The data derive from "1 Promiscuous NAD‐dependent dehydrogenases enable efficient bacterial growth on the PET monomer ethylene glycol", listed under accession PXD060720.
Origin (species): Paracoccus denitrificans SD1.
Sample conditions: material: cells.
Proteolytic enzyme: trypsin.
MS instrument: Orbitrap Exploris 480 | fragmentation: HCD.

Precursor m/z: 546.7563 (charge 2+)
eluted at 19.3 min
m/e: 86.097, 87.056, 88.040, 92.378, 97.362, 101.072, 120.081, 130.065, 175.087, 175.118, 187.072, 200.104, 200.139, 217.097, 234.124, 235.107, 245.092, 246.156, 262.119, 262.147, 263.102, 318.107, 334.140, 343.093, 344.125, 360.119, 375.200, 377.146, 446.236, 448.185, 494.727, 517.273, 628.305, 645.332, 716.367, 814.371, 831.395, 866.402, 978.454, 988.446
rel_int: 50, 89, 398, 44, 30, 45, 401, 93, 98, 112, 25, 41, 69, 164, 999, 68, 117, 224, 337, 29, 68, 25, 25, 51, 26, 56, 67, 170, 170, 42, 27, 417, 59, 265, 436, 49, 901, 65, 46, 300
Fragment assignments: y1 +R 175.118; y2 +A 246.156; y3 +E 375.200; y4 +A 446.236; y5 +A 517.273; y6 +Q 645.332; y7 +A 716.367; y8 +D 831.395; b2 +NF 262.119; b3 +D 377.146; b4 +A 448.185; y6-17 628.305; y8-17 814.371; b2-17 245.092; b3-17 360.119; a1 87.056; a2 234.124; internal-DA 187.072; internal-AQ 200.104; internal-FD-28 235.107; internal-FD 263.102; internal-FDA 334.140; immonium D 88.040; immonium Q 101.072; immonium F 120.081
Candidate: NFDAQAAEAR
P(correct): 99%
Could also be: none close
Modified residues: none
Molecular formula: C45H69N15O17
Calculated mass: 1091.4996 Da
Mass error: -1.4 ppm
Bond coverage: 8 of 9
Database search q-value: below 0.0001
Source protein: Valine--tRNA ligase (valS, A1B4H8)
Location: 6-15
Species: Paracoccus denitrificans
Order not shown by the fragments: N1-F2